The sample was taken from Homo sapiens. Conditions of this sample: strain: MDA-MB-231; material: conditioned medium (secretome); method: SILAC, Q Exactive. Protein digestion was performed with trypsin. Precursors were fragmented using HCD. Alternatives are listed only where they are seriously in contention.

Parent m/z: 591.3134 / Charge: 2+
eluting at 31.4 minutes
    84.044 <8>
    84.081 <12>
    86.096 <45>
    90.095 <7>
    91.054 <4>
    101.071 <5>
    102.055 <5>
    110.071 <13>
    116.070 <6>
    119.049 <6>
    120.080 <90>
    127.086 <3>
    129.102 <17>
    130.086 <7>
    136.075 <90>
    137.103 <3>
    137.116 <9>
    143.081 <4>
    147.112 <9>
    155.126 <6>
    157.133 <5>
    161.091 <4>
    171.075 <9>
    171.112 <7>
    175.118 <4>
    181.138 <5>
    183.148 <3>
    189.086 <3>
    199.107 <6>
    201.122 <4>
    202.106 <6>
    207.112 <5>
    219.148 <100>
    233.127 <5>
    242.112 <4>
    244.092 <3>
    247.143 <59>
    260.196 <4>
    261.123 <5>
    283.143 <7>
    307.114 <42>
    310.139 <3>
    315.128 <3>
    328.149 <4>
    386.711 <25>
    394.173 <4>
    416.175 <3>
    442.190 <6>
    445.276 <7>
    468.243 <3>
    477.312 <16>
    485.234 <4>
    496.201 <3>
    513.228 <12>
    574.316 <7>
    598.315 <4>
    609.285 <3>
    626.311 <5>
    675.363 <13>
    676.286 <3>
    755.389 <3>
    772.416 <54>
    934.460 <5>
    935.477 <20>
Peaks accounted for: immonium E-H2O 84.04; immonium K-NH3 84.08; immonium L/I 86.10; immonium E 102.06; immonium F 120.08; y1-H2O 129.10; y1-NH3 130.09; immonium Y 136.08; y1 147.11; internal PT-CO 171.11; internal PT 199.11; a2 219.15; internal YP-CO 233.13; internal EN 244.09; b2 247.14; y2 260.20; internal YP 261.12; internal PTE-H2O 310.14; internal ENA 315.13; internal PTE 328.15; y7^2+ 386.71; internal TENA 416.18; internal PTEN 442.19; y4 445.28; y8^2+ 468.24; internal PTENA 513.23; y5 574.32; internal PTENAL 626.31; y6 675.36; y7-NH3 755.39; y7 772.42; y8 935.48
Best match: VFYPTENALK
Confidence: confident
Chemical formula: C56H84N12O16 | Monoisotopic mass: 1180.6128 Da | Precursor mass error: -0.5 ppm | Intensity explained: 76% | From protein: N-acetyllactosaminide beta-1,6-N-acetylglucosaminyl-transferase (GCNT2, Q8N0V5) | Position in protein: 57-66 | Species: Homo sapiens | Measured neutral mass: 1180.612 Da | Residues the ladder does not order: V1-F2, N7-A8